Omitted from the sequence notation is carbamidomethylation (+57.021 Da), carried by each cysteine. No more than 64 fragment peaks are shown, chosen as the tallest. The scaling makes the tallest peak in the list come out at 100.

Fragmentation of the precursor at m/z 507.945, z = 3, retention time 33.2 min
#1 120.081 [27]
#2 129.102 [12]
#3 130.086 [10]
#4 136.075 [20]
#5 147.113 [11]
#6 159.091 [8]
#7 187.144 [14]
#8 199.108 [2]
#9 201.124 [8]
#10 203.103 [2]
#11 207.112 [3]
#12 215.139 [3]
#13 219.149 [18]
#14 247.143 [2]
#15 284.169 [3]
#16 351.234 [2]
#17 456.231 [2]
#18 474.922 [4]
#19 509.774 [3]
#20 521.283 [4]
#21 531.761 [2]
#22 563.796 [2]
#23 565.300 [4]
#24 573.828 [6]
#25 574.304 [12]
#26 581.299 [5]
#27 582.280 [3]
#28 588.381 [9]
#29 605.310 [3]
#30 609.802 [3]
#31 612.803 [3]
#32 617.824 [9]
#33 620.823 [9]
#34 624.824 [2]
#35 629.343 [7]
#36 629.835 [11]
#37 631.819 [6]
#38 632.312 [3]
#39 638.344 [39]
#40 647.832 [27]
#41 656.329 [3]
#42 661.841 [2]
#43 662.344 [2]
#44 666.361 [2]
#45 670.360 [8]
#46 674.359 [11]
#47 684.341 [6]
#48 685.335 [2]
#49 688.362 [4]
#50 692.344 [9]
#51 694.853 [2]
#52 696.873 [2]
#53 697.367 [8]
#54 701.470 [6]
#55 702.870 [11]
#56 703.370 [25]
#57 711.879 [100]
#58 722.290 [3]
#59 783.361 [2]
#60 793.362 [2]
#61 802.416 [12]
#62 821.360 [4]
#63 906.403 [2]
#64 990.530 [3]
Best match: VFERCELARTLK [secure]
Chemical formula: C66H112N20O19S | Monoisotopic mass: 1520.8133 Da | Share of listed intensity explained: 62% | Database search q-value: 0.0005 | Observed mass: 1520.813 Da | Residues whose order the peaks leave open: C5-E6, A8-R9
Ions assigned:
* 120.081 = imm(F)
* 129.102 = y1-H2O
* 130.086 = y1-NH3
* 147.113 = y1
* 187.144 = internal TL-CO
* 215.139 = internal TL
* 219.149 = a2
* 247.143 = b2
* 351.234 = y6^2
* 474.922 = y11^3
* 573.828 = y9^2
* 581.299 = b9^2
* 588.381 = y5
* 629.343 = y10-H2O^2
* 629.835 = y10-NH3^2
* 631.819 = b10^2
* 638.344 = y10^2
* 688.362 = b11^2
* 701.470 = y6
* 702.870 = y11-H2O^2
* 703.370 = y11-NH3^2
* 711.879 = y11^2
* 793.362 = a6
* 821.360 = b6
* 990.530 = y8

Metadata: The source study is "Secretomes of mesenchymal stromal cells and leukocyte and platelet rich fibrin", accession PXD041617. The sample comes from Homo sapiens. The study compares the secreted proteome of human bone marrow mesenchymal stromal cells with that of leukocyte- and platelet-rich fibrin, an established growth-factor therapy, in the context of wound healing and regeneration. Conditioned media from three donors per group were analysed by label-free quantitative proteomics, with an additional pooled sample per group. Conditioned media (48 h supplement-free culture or L-PRF), 3 kDa ultrafiltration, BCA assay, 10 µg protein trypsin digested; 0.5 µg peptides on Ultimate 3000 nano-LC with Orbitrap Exploris 480, label-free quantitation. The sample: material: L-PRF conditioned medium; extract: conditioned medium, 3 kDa ultrafiltration. The proteins were cleaved with trypsin. The peptide ions were fragmented by HCD.